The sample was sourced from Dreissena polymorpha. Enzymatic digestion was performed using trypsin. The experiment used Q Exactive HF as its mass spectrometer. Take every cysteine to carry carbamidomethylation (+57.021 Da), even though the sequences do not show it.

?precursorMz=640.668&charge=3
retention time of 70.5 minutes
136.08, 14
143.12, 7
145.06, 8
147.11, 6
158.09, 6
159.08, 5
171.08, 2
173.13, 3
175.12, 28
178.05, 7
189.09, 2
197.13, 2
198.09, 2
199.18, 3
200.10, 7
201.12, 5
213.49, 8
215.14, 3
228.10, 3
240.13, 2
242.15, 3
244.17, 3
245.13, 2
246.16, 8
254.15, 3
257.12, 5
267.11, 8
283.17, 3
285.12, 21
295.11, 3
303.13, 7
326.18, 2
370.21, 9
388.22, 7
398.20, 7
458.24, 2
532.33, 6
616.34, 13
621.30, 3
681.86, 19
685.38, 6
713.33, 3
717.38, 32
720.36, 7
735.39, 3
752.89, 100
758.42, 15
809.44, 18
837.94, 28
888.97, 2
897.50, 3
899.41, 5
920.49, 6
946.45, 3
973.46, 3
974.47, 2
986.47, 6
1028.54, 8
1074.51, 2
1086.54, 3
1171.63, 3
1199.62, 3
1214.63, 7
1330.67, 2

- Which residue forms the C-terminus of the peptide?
  Arginine, symbol R.

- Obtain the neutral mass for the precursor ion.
  The neutral mass is 1918.982 Da, from (m/z − 1.00728) × 3.

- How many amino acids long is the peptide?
  18 residues in total.

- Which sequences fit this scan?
  SGTGIAAMSVMRPELIMR (99%)

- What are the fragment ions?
  175.12 y1 | 532.33 y4 | 758.42 y6 | 616.34 y10^2+ | 681.86 y11^2+ | 717.38 y12^2+ | 752.89 y13^2+ | 809.44 y14^2+ | 837.94 y15^2+ | 145.06 b2 | 303.13 b4 | 158.09 y1-NH3 | 897.50 y7-NH3 | 1028.54 y8-NH3 | 1214.63 y10-NH3 | 228.10 b3-H2O | 285.12 b4-H2O | 398.20 b5-H2O | 621.30 b13-H2O^2+ | 159.08 int(GT) | 242.15 int(GIA) | 245.13 int(IM)

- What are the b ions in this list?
  b2 and b4.